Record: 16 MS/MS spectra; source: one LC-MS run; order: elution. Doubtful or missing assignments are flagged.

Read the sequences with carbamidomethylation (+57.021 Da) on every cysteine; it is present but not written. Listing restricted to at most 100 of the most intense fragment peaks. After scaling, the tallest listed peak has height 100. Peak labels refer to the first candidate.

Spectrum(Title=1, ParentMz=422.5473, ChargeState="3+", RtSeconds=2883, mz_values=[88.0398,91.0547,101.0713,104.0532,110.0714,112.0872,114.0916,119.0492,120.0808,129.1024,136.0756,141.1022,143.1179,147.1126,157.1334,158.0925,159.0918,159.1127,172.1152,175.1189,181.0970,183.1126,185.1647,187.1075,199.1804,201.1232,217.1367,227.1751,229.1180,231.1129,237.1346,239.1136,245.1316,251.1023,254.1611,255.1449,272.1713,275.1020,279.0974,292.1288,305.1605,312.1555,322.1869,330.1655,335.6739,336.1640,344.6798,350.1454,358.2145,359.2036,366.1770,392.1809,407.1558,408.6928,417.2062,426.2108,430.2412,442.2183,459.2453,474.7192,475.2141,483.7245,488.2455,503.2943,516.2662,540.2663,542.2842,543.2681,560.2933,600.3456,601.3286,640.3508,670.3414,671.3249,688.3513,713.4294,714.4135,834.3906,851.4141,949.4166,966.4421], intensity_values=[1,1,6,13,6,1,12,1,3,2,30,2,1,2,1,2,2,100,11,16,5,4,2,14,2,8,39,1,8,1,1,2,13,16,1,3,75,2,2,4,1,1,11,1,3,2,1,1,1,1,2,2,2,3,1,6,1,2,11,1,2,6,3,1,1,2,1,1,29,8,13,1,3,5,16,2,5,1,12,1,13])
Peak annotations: no ion series assigned
Rank 1: no peptide assigned

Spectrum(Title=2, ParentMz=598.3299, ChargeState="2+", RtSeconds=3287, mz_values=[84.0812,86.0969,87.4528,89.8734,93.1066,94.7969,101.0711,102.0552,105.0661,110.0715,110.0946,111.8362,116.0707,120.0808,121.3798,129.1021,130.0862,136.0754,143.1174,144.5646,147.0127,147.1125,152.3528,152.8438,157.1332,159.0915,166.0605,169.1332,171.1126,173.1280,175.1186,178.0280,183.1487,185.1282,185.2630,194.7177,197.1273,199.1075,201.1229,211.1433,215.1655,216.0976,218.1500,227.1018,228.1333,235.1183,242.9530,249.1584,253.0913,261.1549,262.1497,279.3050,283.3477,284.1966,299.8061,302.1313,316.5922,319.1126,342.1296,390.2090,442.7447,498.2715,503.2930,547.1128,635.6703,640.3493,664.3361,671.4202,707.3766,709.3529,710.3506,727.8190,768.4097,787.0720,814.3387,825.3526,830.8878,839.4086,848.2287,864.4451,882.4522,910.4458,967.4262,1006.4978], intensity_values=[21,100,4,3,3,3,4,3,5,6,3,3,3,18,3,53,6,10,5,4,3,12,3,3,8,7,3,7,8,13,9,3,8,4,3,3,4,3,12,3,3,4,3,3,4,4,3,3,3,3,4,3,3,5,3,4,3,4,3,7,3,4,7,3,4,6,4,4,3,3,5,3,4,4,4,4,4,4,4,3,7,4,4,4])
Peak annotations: no ion series assigned
Rank 1: unassigned

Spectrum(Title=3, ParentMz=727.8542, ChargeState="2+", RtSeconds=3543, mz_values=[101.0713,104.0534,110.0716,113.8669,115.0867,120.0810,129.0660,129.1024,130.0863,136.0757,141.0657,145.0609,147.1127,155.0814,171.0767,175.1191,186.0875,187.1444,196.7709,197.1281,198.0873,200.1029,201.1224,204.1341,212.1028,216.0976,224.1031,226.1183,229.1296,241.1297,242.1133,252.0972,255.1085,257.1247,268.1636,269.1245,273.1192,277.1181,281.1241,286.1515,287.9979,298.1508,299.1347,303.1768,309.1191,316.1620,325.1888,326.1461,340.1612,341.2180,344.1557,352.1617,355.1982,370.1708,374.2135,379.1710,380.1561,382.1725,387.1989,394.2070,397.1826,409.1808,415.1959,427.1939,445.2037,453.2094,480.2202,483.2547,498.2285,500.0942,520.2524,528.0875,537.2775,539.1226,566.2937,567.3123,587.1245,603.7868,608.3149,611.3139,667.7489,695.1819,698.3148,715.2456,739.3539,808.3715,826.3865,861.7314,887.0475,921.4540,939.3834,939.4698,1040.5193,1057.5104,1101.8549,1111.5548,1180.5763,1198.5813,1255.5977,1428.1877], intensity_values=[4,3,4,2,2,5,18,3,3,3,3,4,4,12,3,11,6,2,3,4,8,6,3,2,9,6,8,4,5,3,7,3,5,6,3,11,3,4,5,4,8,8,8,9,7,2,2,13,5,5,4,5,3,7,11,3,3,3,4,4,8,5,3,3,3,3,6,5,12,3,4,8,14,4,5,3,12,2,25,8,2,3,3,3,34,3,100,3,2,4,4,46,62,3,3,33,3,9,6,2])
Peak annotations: no ion series assigned
Rank 1: unassigned

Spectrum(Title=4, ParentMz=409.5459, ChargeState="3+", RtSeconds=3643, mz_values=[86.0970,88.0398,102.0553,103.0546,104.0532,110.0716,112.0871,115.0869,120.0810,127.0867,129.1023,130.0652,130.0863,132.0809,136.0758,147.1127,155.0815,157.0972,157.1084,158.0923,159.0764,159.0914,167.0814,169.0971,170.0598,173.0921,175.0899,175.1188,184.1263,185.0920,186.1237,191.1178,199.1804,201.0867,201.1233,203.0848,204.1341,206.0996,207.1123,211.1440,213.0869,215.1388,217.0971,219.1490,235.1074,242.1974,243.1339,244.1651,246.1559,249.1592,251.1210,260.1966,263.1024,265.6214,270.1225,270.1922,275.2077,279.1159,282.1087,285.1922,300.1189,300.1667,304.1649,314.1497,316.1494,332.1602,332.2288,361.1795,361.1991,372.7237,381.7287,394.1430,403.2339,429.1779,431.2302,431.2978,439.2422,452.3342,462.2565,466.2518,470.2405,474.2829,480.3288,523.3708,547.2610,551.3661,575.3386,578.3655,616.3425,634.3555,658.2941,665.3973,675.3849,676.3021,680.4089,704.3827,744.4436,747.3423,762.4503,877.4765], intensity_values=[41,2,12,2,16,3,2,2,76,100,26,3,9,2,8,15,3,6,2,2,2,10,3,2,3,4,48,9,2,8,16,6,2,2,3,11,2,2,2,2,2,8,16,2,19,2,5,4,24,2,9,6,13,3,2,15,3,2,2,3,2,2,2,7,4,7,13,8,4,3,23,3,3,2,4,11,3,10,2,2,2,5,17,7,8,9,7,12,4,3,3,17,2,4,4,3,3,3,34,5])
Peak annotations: no ion series assigned
Rank 1: no reliable match
Several fragments fit a peptide of similar m/z: RIPLAEWDAR, 3+, precursor 409.56. Ions: 175.1188 y1+ | 246.1559 y2+ | 270.1922 b2+ | 480.3288 b4+ | 547.2610 y4+ | 551.3661 b5+ | 676.3021 y5+ | 680.4089 b6+ | 747.3423 y6+

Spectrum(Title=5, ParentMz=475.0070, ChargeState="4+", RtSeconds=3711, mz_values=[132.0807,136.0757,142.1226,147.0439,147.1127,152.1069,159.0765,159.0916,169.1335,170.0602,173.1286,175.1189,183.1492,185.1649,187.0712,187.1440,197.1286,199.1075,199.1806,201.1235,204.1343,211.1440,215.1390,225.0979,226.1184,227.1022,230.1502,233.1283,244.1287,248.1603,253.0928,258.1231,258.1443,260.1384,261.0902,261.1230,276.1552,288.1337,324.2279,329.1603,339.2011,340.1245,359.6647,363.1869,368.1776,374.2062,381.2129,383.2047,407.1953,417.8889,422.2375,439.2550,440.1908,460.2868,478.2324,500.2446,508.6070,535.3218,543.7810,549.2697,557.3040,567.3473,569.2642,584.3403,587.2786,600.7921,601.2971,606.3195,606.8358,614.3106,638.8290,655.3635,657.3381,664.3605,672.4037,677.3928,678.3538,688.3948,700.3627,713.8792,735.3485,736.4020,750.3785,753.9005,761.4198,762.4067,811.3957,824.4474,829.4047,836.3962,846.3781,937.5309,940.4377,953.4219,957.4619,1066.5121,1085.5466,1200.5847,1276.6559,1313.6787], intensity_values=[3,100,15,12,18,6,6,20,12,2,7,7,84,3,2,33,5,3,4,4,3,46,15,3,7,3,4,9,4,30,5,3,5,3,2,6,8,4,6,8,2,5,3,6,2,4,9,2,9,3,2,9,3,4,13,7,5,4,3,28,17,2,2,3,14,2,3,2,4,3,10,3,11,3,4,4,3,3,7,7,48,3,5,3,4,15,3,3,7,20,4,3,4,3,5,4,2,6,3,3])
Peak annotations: no ion series assigned
Rank 1: not identified

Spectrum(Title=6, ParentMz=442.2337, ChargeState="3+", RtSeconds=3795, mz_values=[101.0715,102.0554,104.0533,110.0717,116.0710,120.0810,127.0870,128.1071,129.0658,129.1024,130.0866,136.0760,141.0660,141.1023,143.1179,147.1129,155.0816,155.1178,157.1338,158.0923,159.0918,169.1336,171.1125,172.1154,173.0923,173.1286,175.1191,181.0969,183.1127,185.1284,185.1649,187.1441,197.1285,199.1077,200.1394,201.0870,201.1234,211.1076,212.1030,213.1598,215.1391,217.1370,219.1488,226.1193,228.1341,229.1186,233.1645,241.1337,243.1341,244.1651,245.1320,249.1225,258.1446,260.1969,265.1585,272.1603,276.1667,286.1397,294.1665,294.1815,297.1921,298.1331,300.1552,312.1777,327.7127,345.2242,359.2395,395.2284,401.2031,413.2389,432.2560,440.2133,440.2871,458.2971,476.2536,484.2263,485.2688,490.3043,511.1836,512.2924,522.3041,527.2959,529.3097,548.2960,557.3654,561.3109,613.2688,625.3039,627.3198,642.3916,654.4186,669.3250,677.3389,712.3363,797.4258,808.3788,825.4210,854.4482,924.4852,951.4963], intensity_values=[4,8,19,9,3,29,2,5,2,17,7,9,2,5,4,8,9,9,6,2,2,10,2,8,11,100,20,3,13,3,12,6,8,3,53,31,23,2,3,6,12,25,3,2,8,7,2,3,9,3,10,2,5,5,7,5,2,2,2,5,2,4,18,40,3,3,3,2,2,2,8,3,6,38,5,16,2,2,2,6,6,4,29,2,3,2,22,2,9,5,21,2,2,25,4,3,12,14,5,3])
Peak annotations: no ion series assigned
Rank 1: none found
Several fragments fit a peptide of similar m/z: MLMPGGIDVHTR, 3+, precursor 442.89. Ions: 175.1191 y1+ | 245.1320 b2+ | 276.1667 y2+ | 512.2924 y4+ | 627.3198 y5+ | 797.4258 y7+ | 854.4482 y8+ | 951.4963 y9+

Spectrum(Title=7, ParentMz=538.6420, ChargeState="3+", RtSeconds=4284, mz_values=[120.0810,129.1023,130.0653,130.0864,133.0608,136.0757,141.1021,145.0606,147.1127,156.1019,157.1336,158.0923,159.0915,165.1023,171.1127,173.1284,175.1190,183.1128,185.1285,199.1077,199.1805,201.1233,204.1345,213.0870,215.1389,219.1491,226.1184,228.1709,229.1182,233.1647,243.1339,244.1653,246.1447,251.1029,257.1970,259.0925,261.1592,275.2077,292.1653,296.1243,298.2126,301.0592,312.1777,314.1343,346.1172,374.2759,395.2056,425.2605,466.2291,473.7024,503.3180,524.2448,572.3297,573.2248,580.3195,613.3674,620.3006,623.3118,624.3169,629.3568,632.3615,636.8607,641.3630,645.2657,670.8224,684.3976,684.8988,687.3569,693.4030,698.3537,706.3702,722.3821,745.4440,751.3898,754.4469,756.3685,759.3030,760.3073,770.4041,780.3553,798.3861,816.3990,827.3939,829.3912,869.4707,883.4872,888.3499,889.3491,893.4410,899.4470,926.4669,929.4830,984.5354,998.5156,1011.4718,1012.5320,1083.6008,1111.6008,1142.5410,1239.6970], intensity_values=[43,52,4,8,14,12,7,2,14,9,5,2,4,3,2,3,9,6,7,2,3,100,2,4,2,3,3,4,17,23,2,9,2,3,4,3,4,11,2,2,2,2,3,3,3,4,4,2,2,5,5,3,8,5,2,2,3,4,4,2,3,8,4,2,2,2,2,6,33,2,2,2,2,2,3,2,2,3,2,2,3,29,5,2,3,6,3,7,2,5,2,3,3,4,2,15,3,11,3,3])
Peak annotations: no ion series assigned
Rank 1: unidentified
Several fragments fit a peptide of similar m/z: FIEDFIHR, 2+, precursor 538.78. Ions: 175.1190 y1+ | 261.1592 b2+ | 312.1777 y2+ | 425.2605 y3+ | 572.3297 y4+ | 687.3569 y5+ | 816.3990 y6+ | 929.4830 y7+

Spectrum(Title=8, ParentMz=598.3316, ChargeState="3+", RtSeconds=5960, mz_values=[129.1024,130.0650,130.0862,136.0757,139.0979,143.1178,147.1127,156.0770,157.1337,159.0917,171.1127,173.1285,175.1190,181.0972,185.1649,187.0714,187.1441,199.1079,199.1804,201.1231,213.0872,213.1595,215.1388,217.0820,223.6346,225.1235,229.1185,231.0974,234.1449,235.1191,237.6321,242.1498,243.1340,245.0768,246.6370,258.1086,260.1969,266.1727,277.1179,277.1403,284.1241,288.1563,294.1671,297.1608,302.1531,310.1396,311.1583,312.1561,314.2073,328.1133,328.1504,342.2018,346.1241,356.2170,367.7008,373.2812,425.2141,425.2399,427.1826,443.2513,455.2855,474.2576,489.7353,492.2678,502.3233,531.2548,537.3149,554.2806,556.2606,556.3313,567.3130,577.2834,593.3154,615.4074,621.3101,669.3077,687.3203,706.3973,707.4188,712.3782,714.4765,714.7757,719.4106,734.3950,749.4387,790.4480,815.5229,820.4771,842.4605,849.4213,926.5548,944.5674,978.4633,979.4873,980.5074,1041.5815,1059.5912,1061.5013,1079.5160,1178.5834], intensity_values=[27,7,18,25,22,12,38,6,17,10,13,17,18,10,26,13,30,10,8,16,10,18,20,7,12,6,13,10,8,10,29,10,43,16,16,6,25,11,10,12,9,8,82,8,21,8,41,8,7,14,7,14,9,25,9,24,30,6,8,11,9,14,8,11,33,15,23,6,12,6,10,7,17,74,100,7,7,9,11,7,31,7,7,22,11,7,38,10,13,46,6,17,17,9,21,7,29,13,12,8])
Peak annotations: no ion series assigned
Rank 1: no peptide assigned

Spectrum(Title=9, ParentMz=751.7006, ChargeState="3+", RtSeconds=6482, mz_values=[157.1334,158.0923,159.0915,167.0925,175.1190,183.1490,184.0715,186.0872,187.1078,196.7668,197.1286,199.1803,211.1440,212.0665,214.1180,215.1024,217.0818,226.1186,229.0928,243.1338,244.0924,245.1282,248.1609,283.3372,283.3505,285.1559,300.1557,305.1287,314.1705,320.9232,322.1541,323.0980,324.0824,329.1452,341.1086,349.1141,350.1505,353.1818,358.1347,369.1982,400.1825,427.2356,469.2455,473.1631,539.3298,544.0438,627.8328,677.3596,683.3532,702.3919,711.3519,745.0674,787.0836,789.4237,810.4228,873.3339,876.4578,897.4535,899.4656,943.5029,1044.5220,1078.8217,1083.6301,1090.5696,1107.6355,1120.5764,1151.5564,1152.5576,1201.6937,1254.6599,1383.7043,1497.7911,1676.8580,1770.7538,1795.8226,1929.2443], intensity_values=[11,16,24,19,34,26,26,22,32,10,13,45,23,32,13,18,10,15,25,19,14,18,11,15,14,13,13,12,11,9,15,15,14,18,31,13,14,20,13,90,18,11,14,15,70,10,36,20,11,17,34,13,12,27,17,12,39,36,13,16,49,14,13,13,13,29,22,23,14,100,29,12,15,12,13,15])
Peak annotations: no ion series assigned
Rank 1: no peptide assigned

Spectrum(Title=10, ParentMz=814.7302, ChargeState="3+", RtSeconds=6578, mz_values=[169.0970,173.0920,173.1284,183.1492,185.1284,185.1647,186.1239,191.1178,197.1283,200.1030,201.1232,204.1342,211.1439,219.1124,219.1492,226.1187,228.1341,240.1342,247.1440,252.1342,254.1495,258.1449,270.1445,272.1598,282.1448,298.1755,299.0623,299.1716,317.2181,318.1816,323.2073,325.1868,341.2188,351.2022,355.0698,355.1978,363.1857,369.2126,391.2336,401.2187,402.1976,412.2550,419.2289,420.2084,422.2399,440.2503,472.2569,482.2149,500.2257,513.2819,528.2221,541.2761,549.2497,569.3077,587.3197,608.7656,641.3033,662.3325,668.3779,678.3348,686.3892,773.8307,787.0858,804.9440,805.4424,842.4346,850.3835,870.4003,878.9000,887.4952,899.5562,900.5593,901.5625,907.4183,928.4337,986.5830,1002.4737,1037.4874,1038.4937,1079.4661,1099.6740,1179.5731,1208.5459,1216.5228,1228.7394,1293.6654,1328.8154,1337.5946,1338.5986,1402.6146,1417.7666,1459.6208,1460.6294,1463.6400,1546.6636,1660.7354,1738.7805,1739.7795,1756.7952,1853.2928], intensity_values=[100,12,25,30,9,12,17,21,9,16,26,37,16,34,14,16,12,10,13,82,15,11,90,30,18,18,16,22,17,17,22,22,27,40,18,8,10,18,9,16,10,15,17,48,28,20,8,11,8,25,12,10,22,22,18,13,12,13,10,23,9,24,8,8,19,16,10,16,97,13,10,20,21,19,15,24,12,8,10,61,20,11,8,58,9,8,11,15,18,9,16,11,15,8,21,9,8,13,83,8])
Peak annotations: no ion series assigned
Rank 1: unidentified
Several fragments fit a peptide of similar m/z: EFNHINLELSLLGK, 2+, precursor 813.95. Ions: 204.1342 y2+ | 317.2181 y3+ | 528.2221 b4+ | 641.3033 b5+ | 986.5830 y9+ | 1099.6740 y10+

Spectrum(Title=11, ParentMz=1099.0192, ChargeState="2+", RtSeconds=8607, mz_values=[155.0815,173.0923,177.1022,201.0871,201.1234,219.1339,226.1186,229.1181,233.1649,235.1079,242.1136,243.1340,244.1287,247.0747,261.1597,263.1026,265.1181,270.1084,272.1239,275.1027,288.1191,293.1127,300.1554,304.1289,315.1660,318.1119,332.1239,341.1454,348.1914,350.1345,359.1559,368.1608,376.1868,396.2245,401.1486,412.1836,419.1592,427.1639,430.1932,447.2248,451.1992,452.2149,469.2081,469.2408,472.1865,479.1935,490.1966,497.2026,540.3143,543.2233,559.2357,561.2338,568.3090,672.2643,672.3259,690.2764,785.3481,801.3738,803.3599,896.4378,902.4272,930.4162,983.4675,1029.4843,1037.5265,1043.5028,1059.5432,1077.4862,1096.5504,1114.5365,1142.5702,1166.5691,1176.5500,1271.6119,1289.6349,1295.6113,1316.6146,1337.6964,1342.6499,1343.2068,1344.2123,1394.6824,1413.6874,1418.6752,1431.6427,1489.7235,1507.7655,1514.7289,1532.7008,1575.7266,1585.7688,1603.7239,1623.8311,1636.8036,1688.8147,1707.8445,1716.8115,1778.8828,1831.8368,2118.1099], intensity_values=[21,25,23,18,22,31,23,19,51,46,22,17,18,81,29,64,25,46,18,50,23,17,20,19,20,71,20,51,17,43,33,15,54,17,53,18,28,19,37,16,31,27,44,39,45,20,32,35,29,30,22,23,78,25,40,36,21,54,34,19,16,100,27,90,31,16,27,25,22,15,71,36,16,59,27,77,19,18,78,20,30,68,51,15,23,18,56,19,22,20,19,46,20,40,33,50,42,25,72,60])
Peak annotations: no ion series assigned
Rank 1: unidentified

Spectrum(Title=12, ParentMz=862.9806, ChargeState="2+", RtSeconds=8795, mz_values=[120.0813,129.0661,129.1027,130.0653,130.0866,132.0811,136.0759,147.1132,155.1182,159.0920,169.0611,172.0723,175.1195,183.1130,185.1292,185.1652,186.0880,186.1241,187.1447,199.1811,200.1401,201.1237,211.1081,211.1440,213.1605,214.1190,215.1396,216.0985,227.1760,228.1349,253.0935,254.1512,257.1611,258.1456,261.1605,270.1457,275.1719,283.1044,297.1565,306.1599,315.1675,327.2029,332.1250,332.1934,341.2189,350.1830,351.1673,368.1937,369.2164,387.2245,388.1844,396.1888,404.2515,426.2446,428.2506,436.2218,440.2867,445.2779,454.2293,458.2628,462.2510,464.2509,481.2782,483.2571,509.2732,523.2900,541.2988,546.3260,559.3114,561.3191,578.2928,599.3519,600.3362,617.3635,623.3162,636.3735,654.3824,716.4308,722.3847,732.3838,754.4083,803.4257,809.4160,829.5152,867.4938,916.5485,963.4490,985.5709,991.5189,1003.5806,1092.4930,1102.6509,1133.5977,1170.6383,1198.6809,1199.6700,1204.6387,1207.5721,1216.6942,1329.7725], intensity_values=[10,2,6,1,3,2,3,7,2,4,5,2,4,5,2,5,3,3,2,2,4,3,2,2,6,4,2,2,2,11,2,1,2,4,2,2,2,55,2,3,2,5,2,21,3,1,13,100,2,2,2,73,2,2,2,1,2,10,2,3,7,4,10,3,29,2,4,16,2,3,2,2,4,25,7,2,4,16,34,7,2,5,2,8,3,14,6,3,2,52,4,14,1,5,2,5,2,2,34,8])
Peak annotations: no ion series assigned
Rank 1: unknown

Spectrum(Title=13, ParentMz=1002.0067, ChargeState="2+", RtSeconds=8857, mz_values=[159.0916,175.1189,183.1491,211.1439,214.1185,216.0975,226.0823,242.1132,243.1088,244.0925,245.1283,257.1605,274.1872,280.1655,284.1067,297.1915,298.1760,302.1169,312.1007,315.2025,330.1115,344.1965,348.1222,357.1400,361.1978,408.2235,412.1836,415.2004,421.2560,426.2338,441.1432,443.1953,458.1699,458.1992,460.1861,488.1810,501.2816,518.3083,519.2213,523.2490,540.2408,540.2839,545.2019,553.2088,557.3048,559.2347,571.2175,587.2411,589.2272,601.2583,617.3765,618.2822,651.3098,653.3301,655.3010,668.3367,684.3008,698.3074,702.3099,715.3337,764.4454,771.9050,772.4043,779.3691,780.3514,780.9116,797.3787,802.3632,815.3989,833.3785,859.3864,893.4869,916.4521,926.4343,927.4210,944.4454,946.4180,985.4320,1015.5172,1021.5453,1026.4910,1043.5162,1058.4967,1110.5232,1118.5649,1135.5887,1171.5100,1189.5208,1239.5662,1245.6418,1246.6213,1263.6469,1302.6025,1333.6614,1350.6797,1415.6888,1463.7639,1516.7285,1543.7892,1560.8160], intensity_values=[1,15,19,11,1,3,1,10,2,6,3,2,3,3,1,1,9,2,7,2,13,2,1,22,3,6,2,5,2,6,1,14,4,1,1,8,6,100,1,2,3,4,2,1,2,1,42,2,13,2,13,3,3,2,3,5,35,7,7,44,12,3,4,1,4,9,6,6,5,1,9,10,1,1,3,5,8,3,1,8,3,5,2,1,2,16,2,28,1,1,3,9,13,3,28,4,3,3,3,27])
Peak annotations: no ion series assigned
Rank 1: no peptide assigned

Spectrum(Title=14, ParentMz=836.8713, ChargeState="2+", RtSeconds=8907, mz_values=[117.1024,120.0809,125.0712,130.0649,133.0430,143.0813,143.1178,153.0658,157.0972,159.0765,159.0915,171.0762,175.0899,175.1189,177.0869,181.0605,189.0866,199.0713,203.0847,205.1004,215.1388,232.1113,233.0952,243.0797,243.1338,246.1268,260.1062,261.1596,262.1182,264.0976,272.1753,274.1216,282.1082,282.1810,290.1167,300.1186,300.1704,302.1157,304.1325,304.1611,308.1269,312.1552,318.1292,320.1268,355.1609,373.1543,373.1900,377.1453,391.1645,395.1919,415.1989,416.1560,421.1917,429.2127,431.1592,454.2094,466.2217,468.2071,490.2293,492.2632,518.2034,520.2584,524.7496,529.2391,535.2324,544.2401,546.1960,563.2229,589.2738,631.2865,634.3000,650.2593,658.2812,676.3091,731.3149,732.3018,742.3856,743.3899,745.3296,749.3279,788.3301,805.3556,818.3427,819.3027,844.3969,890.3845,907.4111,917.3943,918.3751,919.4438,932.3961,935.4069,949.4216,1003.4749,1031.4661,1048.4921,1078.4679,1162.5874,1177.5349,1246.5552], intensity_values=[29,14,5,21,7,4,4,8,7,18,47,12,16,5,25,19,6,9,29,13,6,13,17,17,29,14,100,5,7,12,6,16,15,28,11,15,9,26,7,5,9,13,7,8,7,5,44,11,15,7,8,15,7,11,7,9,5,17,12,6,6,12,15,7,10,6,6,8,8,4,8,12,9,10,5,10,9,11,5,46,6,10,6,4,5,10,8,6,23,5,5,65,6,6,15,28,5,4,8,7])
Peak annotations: no ion series assigned
Rank 1: no peptide assigned

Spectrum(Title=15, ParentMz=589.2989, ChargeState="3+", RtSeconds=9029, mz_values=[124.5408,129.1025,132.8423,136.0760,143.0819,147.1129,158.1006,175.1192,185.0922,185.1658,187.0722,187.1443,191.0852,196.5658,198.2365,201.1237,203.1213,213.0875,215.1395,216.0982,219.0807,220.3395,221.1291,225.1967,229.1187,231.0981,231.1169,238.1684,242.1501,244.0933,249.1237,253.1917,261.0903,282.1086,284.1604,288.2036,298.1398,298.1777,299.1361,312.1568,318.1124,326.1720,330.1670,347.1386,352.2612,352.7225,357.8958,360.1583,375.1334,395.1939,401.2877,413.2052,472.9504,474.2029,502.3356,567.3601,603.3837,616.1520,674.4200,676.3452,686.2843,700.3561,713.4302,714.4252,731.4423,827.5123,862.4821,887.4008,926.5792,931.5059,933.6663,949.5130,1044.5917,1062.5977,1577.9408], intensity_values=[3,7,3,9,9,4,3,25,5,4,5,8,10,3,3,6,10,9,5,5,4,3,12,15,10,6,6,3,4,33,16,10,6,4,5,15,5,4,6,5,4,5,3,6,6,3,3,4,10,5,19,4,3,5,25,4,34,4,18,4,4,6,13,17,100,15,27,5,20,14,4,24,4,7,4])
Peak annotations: no ion series assigned
Rank 1: not identified

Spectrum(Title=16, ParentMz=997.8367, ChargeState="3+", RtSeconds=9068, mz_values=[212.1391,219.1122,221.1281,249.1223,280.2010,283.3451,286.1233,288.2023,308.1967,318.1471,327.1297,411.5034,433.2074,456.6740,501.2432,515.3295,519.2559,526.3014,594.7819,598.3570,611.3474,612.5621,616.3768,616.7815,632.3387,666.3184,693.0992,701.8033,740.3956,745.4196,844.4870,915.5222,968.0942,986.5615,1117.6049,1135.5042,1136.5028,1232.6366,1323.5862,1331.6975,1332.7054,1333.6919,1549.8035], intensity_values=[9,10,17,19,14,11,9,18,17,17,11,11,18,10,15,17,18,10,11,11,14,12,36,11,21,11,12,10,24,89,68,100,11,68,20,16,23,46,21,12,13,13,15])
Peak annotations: no ion series assigned
Rank 1: none found

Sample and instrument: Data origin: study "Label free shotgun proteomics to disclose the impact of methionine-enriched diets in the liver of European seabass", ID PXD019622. Biological source: Dicentrarchus labrax. Peptides were produced with trypsin as the protease. Tandem mass spectra were obtained on Q Exactive.